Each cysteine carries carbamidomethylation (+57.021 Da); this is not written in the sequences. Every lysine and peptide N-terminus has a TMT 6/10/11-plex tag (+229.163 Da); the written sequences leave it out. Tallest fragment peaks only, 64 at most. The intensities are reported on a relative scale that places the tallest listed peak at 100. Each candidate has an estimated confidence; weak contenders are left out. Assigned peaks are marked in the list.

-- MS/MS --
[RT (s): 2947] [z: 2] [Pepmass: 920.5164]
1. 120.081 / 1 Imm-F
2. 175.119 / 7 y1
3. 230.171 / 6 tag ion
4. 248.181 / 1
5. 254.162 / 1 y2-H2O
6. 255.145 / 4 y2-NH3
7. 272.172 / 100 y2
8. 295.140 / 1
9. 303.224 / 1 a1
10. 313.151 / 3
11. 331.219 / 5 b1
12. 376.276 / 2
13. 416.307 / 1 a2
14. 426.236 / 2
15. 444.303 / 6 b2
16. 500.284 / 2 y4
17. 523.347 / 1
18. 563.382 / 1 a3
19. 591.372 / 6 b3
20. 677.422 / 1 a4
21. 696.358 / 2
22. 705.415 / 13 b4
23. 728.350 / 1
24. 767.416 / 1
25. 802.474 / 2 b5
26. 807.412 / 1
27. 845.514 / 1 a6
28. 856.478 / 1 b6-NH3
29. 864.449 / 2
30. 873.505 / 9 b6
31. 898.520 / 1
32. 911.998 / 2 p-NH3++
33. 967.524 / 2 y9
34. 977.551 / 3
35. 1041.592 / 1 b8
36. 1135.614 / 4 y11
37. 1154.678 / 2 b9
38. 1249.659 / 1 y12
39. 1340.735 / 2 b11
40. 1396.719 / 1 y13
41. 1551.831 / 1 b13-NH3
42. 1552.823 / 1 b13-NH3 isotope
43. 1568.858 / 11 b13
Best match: TLFNPAPAIADLDPR, very strong, 99%
PTMs: only the fixed ones; Theoretical neutral mass: 1839.0093 Da; Share of listed intensity explained: 90%; Protein: Ribokinase (Rbks, A6HA35); Location: 175-189; Organism: Rattus norvegicus; Residues whose order the peaks leave open: P7-A8, A10-D11, L12-D13

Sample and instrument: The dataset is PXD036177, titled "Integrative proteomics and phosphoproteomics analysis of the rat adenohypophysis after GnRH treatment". Organism: Rattus norvegicus. Conditions of this sample: material: adenohypophysis; multiplexed conditions: negative control and GnRH (gonadorelin) treated. Protein cleavage by trypsin. The mass spectrometer used was Q Exactive HF, with HCD as the fragmentation method.